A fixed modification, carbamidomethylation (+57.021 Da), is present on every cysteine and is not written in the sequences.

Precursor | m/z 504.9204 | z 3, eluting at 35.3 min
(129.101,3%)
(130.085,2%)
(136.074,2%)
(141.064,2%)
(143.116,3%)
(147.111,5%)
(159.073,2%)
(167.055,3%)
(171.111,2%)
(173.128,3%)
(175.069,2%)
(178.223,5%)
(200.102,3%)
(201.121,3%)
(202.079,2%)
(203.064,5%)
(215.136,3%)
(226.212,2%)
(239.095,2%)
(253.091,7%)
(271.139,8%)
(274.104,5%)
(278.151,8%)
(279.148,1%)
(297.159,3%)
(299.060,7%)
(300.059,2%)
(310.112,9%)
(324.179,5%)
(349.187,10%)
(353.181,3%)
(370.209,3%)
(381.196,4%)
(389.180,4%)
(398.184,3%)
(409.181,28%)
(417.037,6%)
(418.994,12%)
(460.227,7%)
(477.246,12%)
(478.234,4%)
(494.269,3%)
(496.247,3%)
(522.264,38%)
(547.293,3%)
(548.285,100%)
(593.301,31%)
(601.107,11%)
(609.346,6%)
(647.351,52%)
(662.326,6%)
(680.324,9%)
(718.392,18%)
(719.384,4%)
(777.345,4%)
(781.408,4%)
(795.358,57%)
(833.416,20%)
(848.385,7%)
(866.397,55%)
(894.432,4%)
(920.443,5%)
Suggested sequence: DHGVIASDAVAQAMK
Confidence: 99%
Modifications: none; Precursor error: -0.6 ppm; Share of listed intensity explained: 84%; Bonds covered: 13 of 14; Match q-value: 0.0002; From protein: Protein-L-isoaspartate(D-aspartate) O-methyltransferase (Pcmt, Q27869); Protein positions: 19-33; Residues whose order the peaks leave open: D1-H2
Peak annotations:
(129.101,3%) [y1-H2O]
(130.085,2%) [y1-NH3]
(136.074,2%) [?]
(141.064,2%) [?]
(143.116,3%) [int. AV-CO]
(147.111,5%) [y1]
(159.073,2%) [?]
(167.055,3%) [?]
(171.111,2%) [int. AV]
(173.128,3%) [?]
(175.069,2%) [int. SD-CO]
(178.223,5%) [?]
(200.102,3%) [int. AQ]
(201.121,3%) [?]
(202.079,2%) [?]
(203.064,5%) [int. SD]
(215.136,3%) [?]
(226.212,2%) [?]
(239.095,2%) [?]
(253.091,7%) [b2]
(271.139,8%) [int. AQA]
(274.104,5%) [int. ASD]
(278.151,8%) [y2]
(279.148,1%) [?]
(297.159,3%) [b6++]
(299.060,7%) [?]
(300.059,2%) [?]
(310.112,9%) [b3]
(324.179,5%) [y6++]
(349.187,10%) [y3]
(353.181,3%) [?]
(370.209,3%) [int. AVAQ]
(381.196,4%) [?]
(389.180,4%) [b8-H2O++]
(398.184,3%) [b8++]
(409.181,28%) [b4]
(417.037,6%) [?]
(418.994,12%) [?]
(460.227,7%) [y4-NH3]
(477.246,12%) [y4]
(478.234,4%) [?]
(494.269,3%) [a5]
(496.247,3%) [y10++]
(522.264,38%) [b5]
(547.293,3%) [?]
(548.285,100%) [y5]
(593.301,31%) [b6]
(601.107,11%) [?]
(609.346,6%) [?]
(647.351,52%) [y6]
(662.326,6%) [b7-H2O]
(680.324,9%) [b7]
(718.392,18%) [y7]
(719.384,4%) [?]
(777.345,4%) [b8-H2O]
(781.408,4%) [?]
(795.358,57%) [b8]
(833.416,20%) [y8]
(848.385,7%) [b9-H2O]
(866.397,55%) [b9]
(894.432,4%) [?]
(920.443,5%) [y9]

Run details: Source species: Drosophila melanogaster. Conditions of this sample: strain: S2 cells; material: nuclear extract; extract: immunoprecipitation eluate. The proteins underwent trypsin digestion. Instrument = Orbitrap Fusion Lumos.